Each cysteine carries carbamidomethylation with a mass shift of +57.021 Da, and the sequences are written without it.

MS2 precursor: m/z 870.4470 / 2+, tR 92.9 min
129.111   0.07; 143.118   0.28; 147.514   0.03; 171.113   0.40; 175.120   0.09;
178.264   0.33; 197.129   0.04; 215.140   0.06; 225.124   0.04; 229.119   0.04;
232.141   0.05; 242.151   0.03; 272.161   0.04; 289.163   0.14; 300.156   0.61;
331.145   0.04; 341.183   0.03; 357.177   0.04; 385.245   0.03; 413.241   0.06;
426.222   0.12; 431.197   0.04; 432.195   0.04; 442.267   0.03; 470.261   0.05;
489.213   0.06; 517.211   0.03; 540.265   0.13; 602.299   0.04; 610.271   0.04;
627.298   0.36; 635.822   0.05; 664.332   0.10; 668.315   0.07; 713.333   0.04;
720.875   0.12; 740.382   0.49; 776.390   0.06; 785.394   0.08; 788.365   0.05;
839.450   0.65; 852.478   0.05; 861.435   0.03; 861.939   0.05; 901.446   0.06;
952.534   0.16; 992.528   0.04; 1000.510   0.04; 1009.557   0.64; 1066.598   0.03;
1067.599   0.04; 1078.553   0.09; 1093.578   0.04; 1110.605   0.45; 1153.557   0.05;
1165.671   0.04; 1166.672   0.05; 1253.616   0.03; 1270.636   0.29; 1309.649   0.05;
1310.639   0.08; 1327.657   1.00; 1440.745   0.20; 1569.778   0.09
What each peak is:
143.118: a2
171.113: b2
175.120: y1
229.119: internal VE
232.141: y2
272.161: a3
289.163: y3
300.156: b3
331.145: internal IGC
385.245: a4
413.241: b4
426.222: y4
432.195: internal IGCT
442.267: a5
470.261: b5
540.265: y5
610.271: y6-NH3
627.298: y6
635.822: y12++
664.332: y13++
713.333: b7-H2O
720.875: y14++
740.382: y7
776.390: y15-H2O++
785.394: y15++
788.365: b8
839.450: y8
861.435: precursor-H2O++
861.939: precursor-NH3++
901.446: b9
952.534: y9
992.528: y10-NH3
1000.510: b10
1009.557: y10
1093.578: y11-NH3
1110.605: y11
1253.616: y12-NH3
1270.636: y12
1309.649: y13-H2O
1310.639: y13-NH3
1327.657: y13
1440.745: y14
1569.778: y15
Match: AVEIGCTGIVLSNHGGR
How sure: 0.99
Lower-ranked matches: none found
Modifications: only the fixed ones
Calculated mass: 1738.8785 Da
Error: +0.6 ppm
Intensity explained: 85%
Organism: Rhizobium etli
Observed mass: 1738.879 Da

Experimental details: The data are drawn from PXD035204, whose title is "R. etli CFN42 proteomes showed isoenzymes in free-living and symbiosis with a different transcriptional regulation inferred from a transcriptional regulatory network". organism=Rhizobium etli CFN 42. Conditions of this sample: strain: CFN42; material: free-living cells; setting: free-living culture; time: 6 h growth; medium: minimal medium with ammonium chloride and succinate. Proteins were cut into peptides with trypsin. Spectra were recorded on LTQ using HCD fragmentation.